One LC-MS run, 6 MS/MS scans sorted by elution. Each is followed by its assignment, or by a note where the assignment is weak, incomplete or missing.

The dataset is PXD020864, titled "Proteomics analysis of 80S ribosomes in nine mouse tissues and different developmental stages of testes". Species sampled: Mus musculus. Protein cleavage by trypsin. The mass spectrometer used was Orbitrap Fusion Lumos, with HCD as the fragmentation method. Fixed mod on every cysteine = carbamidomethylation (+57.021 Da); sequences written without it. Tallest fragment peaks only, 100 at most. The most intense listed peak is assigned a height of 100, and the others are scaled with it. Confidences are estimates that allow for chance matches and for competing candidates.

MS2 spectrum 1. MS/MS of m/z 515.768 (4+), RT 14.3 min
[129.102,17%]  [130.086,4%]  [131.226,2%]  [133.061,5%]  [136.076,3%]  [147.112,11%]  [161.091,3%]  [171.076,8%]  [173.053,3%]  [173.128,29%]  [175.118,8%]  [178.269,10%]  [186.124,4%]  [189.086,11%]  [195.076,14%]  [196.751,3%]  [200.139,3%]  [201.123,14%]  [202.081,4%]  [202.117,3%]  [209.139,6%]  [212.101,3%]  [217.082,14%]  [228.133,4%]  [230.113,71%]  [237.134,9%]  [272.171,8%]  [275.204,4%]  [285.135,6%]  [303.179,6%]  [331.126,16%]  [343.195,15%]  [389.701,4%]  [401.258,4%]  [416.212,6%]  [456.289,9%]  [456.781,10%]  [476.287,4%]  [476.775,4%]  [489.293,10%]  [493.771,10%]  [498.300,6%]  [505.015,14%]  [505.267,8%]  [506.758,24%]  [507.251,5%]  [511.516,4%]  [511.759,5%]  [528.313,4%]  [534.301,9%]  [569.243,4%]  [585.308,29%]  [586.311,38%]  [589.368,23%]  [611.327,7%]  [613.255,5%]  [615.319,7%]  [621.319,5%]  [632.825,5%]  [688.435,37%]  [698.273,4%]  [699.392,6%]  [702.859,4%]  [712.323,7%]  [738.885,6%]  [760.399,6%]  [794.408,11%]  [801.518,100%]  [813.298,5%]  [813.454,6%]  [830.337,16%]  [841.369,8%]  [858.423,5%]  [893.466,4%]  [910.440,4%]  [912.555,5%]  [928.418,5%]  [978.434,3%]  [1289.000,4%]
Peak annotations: nothing assigned
Suggested sequence: unidentified

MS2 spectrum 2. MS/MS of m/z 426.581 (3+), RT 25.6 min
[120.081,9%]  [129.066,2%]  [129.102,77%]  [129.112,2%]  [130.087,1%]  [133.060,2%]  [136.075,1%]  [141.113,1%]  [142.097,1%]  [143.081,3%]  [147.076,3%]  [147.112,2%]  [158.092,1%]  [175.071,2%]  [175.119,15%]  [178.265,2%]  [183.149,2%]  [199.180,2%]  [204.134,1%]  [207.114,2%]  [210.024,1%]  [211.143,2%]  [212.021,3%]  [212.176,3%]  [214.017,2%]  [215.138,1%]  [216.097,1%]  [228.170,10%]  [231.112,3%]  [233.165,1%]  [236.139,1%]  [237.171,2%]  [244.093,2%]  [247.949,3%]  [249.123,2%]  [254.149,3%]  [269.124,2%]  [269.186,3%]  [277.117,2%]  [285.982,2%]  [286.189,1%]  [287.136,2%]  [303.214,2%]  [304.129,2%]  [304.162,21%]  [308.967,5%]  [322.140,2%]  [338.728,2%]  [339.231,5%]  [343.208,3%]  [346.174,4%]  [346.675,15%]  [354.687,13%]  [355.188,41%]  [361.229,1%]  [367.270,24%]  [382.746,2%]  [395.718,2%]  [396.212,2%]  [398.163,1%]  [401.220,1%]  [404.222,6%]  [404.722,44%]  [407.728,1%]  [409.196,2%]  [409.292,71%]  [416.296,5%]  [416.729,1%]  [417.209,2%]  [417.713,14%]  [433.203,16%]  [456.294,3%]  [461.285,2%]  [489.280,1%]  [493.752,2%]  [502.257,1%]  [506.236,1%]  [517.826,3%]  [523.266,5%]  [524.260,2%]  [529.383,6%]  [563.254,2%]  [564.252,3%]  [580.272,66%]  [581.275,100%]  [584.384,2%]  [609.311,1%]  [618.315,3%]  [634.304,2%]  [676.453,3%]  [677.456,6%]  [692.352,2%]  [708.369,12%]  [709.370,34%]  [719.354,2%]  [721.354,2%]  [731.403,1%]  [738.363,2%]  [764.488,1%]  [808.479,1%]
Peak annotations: Imm-R (129.112), y1-17 (158.092), y1 (175.119), a2 (216.097), b2 (244.093), y3 (343.208), y6^2 (361.229), y4 (456.294), y8^2 (461.285), y9^2 (517.826), y5 (584.384), y7 (808.479)
Suggested sequence: DQLLSHKLPAR
ID confidence: 75%

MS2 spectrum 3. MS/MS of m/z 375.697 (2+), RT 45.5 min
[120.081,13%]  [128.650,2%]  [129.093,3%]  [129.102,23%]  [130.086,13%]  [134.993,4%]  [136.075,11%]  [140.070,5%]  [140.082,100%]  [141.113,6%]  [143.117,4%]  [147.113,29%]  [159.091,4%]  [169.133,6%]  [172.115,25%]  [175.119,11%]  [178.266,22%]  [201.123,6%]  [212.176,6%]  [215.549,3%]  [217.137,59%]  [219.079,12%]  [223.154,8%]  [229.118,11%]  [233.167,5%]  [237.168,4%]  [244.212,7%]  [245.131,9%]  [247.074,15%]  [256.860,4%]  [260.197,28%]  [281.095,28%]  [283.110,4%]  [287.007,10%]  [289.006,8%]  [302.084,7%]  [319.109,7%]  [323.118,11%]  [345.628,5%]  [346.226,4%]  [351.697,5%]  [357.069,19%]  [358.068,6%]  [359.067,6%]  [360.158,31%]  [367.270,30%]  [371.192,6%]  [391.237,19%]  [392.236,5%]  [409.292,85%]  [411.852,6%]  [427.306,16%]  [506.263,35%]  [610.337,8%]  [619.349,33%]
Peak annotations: nothing assigned
Suggested sequence: no peptide assigned

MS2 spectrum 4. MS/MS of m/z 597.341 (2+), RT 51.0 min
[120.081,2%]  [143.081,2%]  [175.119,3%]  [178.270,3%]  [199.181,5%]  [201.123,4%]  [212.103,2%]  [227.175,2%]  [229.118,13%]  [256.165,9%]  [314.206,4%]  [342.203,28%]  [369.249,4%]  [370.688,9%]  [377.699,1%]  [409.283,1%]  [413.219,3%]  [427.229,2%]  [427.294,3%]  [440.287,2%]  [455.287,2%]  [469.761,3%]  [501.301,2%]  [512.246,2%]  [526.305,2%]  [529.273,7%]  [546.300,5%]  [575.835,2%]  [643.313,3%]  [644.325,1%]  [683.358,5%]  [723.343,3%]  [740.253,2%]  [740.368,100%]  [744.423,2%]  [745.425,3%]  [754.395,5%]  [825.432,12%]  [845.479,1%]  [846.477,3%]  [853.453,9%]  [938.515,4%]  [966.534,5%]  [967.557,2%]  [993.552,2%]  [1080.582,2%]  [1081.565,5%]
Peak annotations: nothing assigned
Suggested sequence: no peptide assigned
Seems to contain ions of: IDIIPNPQER (2+), giving y1 (175.119), b2 (229.118), b3 (342.203), b4 (455.287), y4 (529.273), y5 (643.313), y6 (740.368), y7 (853.453), y8 (966.534), y9 (1081.565)

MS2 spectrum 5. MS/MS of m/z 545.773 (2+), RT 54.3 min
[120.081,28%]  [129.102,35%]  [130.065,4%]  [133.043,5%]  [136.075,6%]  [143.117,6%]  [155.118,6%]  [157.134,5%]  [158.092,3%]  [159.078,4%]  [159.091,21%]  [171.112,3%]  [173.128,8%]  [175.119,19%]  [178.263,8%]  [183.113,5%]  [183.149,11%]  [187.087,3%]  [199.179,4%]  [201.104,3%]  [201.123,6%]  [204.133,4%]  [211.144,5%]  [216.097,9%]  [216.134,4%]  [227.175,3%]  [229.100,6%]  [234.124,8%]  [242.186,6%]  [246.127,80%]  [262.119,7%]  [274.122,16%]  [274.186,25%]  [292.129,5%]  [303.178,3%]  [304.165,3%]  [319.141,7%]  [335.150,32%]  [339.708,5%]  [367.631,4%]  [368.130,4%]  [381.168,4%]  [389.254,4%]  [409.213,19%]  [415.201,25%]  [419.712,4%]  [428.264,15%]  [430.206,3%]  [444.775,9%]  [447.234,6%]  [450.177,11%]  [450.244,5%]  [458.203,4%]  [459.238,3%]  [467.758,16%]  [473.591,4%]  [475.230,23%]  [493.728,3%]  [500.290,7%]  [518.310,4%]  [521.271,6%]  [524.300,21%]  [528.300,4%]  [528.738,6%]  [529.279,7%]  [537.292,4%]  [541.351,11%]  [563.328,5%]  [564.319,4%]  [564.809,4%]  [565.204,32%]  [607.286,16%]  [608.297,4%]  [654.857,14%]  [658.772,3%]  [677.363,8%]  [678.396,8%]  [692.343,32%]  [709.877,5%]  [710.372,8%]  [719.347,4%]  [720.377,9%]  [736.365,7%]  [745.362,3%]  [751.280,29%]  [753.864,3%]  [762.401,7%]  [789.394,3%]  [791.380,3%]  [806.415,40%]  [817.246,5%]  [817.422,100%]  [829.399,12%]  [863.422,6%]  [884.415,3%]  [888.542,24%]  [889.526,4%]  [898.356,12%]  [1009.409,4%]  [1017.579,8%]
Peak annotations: a1 (133.043), y1-17 (158.092), y1 (175.119), a2 (246.127), b2 (274.122), y2 (274.186), y7^2 (409.213), y5 (607.286), y6 (720.377), y7 (817.422)
Suggested sequence: CLPLSMDVR
ID confidence: 65%
Probably mixed in: SKFSASQFWDDCR (3+), giving b2 (216.134), y2 (335.150), y3 (450.177), b5 (521.271), y4 (565.204), b7 (736.365), y5 (751.280), y6 (898.356)

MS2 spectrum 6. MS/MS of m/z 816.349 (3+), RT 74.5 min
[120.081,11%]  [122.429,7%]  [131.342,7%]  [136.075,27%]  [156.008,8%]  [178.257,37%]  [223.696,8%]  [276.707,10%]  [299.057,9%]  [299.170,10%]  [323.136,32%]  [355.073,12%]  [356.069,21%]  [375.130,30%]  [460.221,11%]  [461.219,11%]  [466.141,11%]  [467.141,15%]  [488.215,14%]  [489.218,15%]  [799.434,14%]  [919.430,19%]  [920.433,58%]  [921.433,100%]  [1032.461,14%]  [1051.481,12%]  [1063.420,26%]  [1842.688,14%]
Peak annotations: nothing assigned
Suggested sequence: unidentified